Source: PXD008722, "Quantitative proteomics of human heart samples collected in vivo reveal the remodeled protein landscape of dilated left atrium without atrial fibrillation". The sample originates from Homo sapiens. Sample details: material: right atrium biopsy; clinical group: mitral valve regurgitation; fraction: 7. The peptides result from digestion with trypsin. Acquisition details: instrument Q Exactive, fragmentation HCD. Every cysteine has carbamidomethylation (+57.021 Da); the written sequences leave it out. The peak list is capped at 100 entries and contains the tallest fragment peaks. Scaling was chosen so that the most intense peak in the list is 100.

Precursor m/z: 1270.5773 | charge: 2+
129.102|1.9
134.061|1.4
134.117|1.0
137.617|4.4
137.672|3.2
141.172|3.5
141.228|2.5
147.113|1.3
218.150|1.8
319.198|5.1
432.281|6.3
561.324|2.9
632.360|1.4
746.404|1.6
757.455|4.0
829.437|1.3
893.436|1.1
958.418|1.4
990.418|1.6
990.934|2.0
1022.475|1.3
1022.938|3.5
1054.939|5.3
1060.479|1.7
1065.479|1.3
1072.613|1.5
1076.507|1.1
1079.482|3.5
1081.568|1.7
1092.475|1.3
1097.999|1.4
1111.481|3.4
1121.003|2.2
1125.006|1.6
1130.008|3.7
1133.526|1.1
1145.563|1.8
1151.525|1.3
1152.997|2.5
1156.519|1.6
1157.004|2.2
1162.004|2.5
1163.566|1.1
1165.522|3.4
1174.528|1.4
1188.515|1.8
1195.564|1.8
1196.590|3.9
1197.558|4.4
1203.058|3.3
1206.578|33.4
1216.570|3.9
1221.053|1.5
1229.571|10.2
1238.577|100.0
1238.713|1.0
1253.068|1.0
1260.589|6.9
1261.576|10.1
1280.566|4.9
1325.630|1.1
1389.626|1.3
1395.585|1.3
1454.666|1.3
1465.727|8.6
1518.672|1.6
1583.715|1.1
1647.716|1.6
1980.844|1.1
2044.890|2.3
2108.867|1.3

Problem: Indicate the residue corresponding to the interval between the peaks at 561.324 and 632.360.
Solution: The peaks are 71.036 apart, matching alanine (A) with residue mass 71.037.

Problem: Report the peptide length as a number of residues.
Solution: 21 residues.

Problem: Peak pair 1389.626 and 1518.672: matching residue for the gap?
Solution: The gap equals 129.046 and corresponds to glutamate (E), which has a residue mass of 129.043.

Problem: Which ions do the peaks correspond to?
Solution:
| m/z | ion |
|---|---|
| 129.102 | y1-18 |
| 147.113 | y1 |
| 218.150 | y2 |
| 319.198 | y3 |
| 432.281 | y4 |
| 561.324 | y5 |
| 632.360 | y6 |
| 746.404 | y7 |
| 829.437 | y8-64 |
| 893.436 | y8 |
| 990.418 | b16^2+ |
| 1022.475 | y9 |
| 1054.939 | b17^2+ |
| 1060.479 | y18-64^2+ |
| 1081.568 | b9-64 |
| 1092.475 | y18^2+ |
| 1111.481 | b18^2+ |
| 1145.563 | b9 |
| 1151.525 | y10 |
| 1152.997 | b19-18^2+ |
| 1157.004 | y19^2+ |
| 1162.004 | b19^2+ |
| 1188.515 | b20-18^2+ |
| 1196.590 | b10-64 |
| 1216.570 | y11-64 |
| 1221.053 | y20^2+ |
| 1238.577 | prec-64^2+ |
| 1260.589 | b10 |
| 1261.576 | prec-18^2+ |
| 1280.566 | y11 |
| 1325.630 | b11-64 |
| 1389.626 | b11 |
| 1395.585 | y12 |
| 1454.666 | b12-64 |
| 1518.672 | b12 |
| 1583.715 | b13-64 |
| 1647.716 | b13 |
| 2108.867 | b17 |

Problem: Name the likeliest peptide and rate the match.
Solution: VKEM[Oxidation]NERLEDEEEM[Oxidation]NAELTAK
ID confidence: near certain, 99%
Next best: -

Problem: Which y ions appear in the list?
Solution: y1, y2, y3, y4, y5, y6, y7, y8, y9, y10, y11, y12, y18, y19 and y20.

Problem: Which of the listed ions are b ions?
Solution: b9, b10, b11, b12, b13, b16, b17, b18 and b19.

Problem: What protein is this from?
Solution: Myosin-6 (MYH6, P13533), residues 921 to 941 (other genes whose proteins hold it: 1).